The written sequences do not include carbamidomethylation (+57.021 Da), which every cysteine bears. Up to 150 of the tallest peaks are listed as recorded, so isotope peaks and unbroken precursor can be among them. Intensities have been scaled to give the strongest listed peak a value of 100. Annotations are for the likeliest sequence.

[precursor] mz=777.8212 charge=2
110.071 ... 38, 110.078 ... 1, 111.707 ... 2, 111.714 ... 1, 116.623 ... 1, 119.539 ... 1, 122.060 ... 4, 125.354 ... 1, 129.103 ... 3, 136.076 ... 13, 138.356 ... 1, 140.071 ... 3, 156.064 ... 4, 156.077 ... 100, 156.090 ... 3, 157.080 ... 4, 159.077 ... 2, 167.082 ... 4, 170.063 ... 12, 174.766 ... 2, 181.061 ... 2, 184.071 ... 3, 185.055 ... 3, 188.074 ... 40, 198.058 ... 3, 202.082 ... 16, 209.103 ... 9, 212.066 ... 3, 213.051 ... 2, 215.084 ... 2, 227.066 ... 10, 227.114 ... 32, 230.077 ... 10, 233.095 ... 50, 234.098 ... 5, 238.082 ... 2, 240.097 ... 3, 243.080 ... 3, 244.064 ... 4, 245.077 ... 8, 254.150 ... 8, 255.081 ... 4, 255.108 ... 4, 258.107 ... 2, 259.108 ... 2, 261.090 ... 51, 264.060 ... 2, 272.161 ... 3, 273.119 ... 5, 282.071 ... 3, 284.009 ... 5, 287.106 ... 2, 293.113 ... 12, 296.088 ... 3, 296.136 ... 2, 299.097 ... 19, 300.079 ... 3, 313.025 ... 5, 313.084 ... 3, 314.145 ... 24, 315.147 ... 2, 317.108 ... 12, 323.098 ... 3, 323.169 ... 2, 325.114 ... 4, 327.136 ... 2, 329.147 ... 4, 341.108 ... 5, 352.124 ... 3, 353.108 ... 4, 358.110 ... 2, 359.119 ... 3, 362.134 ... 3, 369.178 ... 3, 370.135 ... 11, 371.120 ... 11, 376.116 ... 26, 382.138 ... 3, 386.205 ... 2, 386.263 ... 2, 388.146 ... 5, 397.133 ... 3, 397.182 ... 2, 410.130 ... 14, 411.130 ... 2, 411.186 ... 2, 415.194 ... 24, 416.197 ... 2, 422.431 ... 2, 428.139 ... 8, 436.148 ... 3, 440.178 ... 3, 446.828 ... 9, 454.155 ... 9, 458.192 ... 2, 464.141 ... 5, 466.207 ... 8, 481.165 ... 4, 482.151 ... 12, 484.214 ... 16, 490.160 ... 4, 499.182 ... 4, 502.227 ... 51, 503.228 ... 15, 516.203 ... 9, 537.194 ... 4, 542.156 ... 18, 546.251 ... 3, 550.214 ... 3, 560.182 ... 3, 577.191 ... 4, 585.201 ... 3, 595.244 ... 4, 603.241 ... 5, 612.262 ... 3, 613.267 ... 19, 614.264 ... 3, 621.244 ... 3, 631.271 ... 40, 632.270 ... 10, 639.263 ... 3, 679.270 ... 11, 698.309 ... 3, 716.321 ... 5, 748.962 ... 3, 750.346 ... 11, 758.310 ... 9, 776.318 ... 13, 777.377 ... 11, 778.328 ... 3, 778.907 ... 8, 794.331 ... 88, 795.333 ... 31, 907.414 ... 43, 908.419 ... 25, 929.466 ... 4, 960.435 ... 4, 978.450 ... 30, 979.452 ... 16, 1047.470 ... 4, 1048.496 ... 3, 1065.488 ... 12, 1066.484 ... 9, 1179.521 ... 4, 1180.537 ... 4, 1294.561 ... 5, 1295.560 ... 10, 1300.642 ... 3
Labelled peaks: 110.071 [imm. H], 136.076 [imm. Y], 156.077 [y1], 157.080 [y1 M+1], 159.077 [SA internal], 184.071 [NS-18 internal], 202.082 [NS internal], 209.103 [y2-18], 227.066 [ED-18 internal], 227.114 [y2], 230.077 [DN internal], 233.095 [a2], 234.098 [a2 M+1], 243.080 [b2-18], 245.077 [ED internal], 254.150 [SAL-18 internal], 255.108 [NSA-18 internal], 261.090 [b2], 272.161 [SAL internal], 273.119 [NSA internal], 293.113 [YE internal], 296.136 [y3-18], 299.097 [DNS-18 internal], 314.145 [y3], 315.147 [y3 M+1], 317.108 [DNS internal], 341.108 [EDN-18 internal], 358.110 [b3-18], 359.119 [EDN internal], 376.116 [b3], 386.205 [NSAL internal], 388.146 [DNSA internal], 397.182 [y4-18], 415.194 [y4], 416.197 [y4 M+1], 484.214 [y5-18], 490.160 [b4], 502.227 [y5], 503.228 [y5 M+1], 577.191 [b5], 631.271 [y6], 632.270 [y6 M+1], 639.263 [y12-17^2], 794.331 [y7], 795.333 [y7 M+1], 907.414 [y8], 908.419 [y8 M+1], 960.435 [y9-18], 978.450 [y9], 979.452 [y9 M+1], 1047.470 [y10-18], 1065.488 [y10], 1066.484 [y10 M+1], 1179.521 [y11], 1294.561 [y12]
Top candidate: MEDNSALYESTSAH
Confidence: 99%
Also possible: none found
Modified residues: none
Chemical formula: C63H95N17O27S
Intensity explained: 66%
Protein match: Coiled-coil domain-containing protein 68 (CCDC68, Q9H2F9)
Species: Homo sapiens
Measured neutral mass: 1553.628 Da

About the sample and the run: Sampled organism(s): Homo sapiens. Acquired with HCD fragmentation.